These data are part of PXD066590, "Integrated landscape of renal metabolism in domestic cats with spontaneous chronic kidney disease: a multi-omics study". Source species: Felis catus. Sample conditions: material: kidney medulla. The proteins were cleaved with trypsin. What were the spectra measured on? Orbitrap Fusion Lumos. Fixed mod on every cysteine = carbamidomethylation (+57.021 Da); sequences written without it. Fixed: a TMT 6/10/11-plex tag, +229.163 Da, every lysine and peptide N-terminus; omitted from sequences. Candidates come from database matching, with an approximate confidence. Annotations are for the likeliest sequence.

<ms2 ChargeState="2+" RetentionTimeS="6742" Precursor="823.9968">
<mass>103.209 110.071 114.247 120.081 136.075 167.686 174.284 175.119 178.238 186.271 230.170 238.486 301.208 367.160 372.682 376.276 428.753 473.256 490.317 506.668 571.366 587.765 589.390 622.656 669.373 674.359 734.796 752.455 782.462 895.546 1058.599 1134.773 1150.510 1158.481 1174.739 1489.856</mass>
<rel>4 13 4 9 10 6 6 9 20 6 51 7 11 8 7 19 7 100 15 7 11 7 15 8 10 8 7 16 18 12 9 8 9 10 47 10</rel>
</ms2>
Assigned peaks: 376.28 y1+ +K; 490.32 y2+ +N; 589.39 y3+ +V; 752.46 y4+ +Y; 1174.74 y8+; 301.21 b1+ +A; 473.26 b3+ +GD; 669.37 b5+ +PV; 782.46 b6+ +I; 895.55 b7+ +L; 1058.60 b8+ +Y; 136.08 imm(Y); 230.17 cleaved tag
Peptide: AGDPVILYVNK
Match probability: 99%
Elemental formula: C71[13C]8H129N15[15N]2O20 | Calculated monoisotopic mass: 1645.9809 Da | Cleavages seen: 8 of 10 | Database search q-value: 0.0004 | Organism: Felis catus | Precursor neutral mass: 1645.979 Da | Stretches of unproven order: G2-D3, P4-V5